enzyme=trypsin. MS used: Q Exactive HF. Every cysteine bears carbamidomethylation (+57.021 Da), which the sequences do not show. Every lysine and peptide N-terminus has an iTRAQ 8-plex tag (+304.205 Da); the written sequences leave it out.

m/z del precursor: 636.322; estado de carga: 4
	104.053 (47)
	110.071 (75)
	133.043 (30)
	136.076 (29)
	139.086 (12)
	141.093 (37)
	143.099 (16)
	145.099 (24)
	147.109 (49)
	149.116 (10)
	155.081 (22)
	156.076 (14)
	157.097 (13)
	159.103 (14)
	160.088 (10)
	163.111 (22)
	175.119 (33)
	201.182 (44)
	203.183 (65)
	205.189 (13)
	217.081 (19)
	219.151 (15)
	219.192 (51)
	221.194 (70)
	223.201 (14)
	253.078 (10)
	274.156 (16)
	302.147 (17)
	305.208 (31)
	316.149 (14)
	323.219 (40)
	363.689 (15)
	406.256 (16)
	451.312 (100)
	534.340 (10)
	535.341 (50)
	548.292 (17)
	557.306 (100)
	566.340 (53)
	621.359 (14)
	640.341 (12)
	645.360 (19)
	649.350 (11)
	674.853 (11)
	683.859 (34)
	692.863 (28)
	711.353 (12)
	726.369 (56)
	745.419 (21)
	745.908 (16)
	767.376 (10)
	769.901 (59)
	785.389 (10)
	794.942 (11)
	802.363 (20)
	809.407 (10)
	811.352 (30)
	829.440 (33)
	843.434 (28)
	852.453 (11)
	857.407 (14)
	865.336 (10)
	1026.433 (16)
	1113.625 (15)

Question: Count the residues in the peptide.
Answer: It has 14 residues.

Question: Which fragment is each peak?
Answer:
451.312 y1 +K
566.340 y2 +D
726.369 y3 +C
363.689 y3++
857.407 y4 +M
406.256 b1 +T
557.306 b4++ +CKD
649.350 b6++ +PS
692.863 b7++ +S
769.901 b9++ +PG
843.434 b10++ +F
640.341 b6-H2O++
683.859 b7-H2O++
302.147 internal PGF
104.053 imm M
133.043 imm C(cam)
305.208 cleaved tag

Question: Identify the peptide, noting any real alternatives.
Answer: TCKDPSSPGFMCDK
ID confidence: 99%

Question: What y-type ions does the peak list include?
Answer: y1, y2, y3 and y4.

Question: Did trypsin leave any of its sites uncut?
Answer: 1 (after K3).